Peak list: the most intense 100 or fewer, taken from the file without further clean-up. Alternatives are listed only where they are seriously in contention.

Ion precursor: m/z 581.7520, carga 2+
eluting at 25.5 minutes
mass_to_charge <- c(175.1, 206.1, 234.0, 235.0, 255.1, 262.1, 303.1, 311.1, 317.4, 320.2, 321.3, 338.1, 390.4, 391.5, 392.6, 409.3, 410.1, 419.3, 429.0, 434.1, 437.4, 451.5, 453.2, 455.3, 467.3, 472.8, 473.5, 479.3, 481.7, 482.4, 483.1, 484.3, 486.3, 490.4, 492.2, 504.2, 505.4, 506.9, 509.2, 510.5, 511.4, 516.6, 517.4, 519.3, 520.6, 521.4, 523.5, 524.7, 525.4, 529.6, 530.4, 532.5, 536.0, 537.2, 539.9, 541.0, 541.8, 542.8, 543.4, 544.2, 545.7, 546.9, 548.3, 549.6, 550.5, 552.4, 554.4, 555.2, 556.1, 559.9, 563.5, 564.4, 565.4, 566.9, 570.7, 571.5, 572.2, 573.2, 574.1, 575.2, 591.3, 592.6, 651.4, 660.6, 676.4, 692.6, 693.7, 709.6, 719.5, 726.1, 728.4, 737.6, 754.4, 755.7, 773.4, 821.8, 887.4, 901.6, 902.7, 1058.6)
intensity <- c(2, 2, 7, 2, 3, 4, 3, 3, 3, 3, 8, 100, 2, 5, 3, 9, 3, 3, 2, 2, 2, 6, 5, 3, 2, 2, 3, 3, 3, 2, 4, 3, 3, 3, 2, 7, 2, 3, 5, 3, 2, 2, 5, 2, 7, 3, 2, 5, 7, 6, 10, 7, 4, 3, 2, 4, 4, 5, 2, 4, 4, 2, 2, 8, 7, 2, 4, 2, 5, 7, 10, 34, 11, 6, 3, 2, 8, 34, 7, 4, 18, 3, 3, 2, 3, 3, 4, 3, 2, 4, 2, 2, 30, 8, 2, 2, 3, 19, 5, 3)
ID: NFM[+15.9949]YSNNTR 0.99
Elemental formula: C48H71N15O17S | Mass error: +1.8 ppm | Bond coverage: 7 of 8 | Protein: Polycomb protein Su(z)12 (Su(z)12, Q9NJG9) | Position in protein: 394-402 | Neutral mass: 1161.489 Da
Peak labels:
y1	175.1
y4	504.2
y5	591.3
y6	754.4
y7	901.6
b2	262.1
b3	409.3
b4	572.2
b6	773.4
b7	887.4
y4-18	486.3
p-18^2	573.2
y4+i	505.4
y7+i	902.7

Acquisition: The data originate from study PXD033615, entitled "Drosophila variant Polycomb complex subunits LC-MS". The specimen is from Drosophila melanogaster. The sample: material: embryo nuclear extract; time: 12 to 24 h embryos; treatment: bait Jarid2; genotype: BioTAP-tagged transgenic line; method: BioTAP-XL affinity purification. The digesting enzyme was trypsin. Fragmentation mode: CID. MS2 resolution: low (0.5 m/z tolerance).